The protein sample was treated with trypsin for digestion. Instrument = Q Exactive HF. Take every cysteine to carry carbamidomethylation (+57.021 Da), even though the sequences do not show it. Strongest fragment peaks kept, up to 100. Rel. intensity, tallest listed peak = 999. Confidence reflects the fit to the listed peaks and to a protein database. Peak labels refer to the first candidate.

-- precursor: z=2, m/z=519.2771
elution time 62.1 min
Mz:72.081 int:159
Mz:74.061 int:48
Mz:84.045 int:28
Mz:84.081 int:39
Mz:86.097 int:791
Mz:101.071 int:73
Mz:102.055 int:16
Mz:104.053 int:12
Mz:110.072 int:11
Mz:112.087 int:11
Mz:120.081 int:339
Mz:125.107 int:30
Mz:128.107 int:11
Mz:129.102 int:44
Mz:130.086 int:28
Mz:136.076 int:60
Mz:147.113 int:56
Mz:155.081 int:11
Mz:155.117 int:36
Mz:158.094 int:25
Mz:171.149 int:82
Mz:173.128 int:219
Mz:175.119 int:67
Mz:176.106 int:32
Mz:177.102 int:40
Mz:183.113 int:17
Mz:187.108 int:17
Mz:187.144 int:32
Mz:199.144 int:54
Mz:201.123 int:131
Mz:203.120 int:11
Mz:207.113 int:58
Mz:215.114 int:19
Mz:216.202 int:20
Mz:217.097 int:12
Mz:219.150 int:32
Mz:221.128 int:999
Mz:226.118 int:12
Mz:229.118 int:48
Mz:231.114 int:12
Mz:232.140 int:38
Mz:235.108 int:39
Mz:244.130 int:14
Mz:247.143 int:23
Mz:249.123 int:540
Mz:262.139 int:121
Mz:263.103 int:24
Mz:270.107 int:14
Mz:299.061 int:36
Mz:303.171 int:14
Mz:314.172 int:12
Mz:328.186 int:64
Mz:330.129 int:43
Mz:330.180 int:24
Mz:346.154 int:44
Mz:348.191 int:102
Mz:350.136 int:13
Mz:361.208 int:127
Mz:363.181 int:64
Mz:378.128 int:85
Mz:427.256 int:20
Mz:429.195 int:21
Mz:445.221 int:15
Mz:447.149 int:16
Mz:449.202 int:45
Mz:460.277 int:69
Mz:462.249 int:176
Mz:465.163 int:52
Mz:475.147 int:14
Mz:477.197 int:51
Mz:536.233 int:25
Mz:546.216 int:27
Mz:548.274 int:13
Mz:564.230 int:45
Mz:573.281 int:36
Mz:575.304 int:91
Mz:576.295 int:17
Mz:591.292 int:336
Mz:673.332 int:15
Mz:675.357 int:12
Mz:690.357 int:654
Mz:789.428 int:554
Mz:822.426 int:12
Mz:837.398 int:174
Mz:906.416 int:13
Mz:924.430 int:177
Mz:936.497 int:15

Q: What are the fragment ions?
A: y1 at 175.119; y2 at 232.140; y3 at 363.181; y4 at 462.249; y5 at 591.292; y6 at 690.357; y7 at 789.428; y8 at 936.497; b2 at 249.123; b3 at 348.191; y1-17 at 158.094; y2-17 at 215.114; y3-17 at 346.154; y4-17 at 445.221; y5-18 at 573.281; y6-17 at 673.332; b2-18 at 231.114; b3-18 at 330.180; a1 at 74.061; a2 at 221.128; int VV-28 at 171.149; int VV at 199.144; int VE-28 at 201.123; int FV-28 at 219.150; int VE at 229.118; int FV at 247.143; int VVE at 328.186; int VVEV at 427.256; immonium V at 72.081; immonium E-18 at 84.045; immonium E at 102.055; immonium M at 104.053; immonium R-17 at 112.087; immonium F at 120.081

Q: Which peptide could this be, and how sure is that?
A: TFVVEVMGR, almost certain

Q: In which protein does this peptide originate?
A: ATP-dependent 6-phosphofructokinase (pfkA, Q8DTX6), residues 163 to 171.

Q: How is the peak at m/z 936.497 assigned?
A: The m/z 936.497 peak is y8, meaning the last 8 residues (FVVEVMGR), charge 1+.

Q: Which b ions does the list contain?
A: b2 and b3.

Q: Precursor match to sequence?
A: Computed m/z 519.2761, giving +2.0 ppm error.